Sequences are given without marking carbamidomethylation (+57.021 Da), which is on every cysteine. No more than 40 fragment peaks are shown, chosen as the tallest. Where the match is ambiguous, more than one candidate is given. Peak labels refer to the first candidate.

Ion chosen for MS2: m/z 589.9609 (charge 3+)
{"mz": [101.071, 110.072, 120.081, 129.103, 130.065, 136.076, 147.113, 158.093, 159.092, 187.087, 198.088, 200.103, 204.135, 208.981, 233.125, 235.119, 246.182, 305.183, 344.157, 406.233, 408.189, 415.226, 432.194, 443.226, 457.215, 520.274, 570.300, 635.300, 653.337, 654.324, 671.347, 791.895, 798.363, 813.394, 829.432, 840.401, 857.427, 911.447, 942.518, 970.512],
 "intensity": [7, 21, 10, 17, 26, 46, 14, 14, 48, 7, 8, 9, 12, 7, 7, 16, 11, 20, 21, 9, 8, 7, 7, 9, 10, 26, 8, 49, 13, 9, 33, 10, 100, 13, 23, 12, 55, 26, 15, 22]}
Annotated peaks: 147.113 = y1 | 204.135 = y2 | 305.183 = y3 | 406.233 = y4 | 520.274 = y5 | 635.300 = y6 | 798.363 = y7 | 911.447 = y8 | 791.895 = y13²⁺ | 457.215 = b4 | 570.300 = b5 | 671.347 = b6 | 857.427 = b7 | 970.512 = b8 | 129.103 = y1-H2O | 653.337 = b6-H2O | 654.324 = b6-NH3 | 840.401 = b7-NH3 | 158.093 = a2 | 829.432 = a7 | 942.518 = a8 | 136.076 = imm. Y | 159.092 = imm. W
Proposed sequence: NADRITWLYDNTTGK
Chance of being right: 99%
Lower-ranked matches: none
Modifications: none | Precursor mass error: +1.2 ppm | Matched intensity: 75% | Backbone bonds with an ion: 12 of 14 | From protein: Protein-glutamine gamma-glutamyltransferase E (TGM3, Q08188) | Residues: 394-408 | Measured neutral mass: 1766.861 Da | Order not shown by the fragments: N1-A2, D3-R4

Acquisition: Material from Homo sapiens was analysed. Sample details: material: stimulated saliva; extract: LysC and trypsin digest; method: nano-LC C18 reversed phase, Q Exactive HF, top12 DDA HCD. Frag. method: HCD.